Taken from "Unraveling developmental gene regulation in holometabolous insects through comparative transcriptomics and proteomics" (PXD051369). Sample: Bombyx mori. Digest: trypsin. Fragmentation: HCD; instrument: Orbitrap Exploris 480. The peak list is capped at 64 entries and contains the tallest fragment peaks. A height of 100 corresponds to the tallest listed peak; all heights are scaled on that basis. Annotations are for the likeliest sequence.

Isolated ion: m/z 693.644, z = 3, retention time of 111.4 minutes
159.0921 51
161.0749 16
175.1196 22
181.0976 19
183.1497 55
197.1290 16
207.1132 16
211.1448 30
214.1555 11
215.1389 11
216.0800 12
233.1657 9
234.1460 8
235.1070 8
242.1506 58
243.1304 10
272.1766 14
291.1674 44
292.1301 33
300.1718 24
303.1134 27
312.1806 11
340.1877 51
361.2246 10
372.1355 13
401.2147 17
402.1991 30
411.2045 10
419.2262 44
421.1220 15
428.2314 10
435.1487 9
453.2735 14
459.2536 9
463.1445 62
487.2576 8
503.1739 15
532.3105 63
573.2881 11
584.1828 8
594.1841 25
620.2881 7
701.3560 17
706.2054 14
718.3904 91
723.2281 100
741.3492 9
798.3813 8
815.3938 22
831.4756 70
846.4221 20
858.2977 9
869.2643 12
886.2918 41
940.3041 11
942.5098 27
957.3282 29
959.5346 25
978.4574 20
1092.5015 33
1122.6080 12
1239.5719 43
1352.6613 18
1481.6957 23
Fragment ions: immonium W = 159.0921; a_1 = 161.0749; internal-YA-CO = 207.1132; internal-QL-CO = 214.1555; y_2 = 234.1460; internal-YA = 235.1070; internal-QL = 242.1506; internal-LW-CO = 272.1766; y_3 = 291.1674; internal-YQ = 292.1301; internal-LW = 300.1718; b_2 = 303.1134; y_4-H2O = 401.2147; y_4-NH3 = 402.1991; y_4 = 419.2262; internal-C(+57.02)ME = 421.1220; internal-QLW = 428.2314; a_3 = 435.1487; b_3 = 463.1445; y_5 = 532.3105; internal-C(+57.02)MEY = 584.1828; b_4 = 594.1841; b_5-NH3 = 706.2054; y_6 = 718.3904; b_5 = 723.2281; y_7 = 831.4756; a_6 = 858.2977; b_6-NH3 = 869.2643; b_6 = 886.2918; b_7-NH3 = 940.3041; y_8-NH3 = 942.5098; b_7 = 957.3282; y_8 = 959.5346; y_9 = 1122.6080
Candidate peptides:
- (+57.02)-MNC(+57.02)MEYAYQLWLQGSK | 55%
- M(+57.02)NC(+57.02)MEYAYQLWLQGSK | 15%
- other | 30%
Same sequence; the site is what is uncertain.
Precursor neutral mass: 2077.910 Da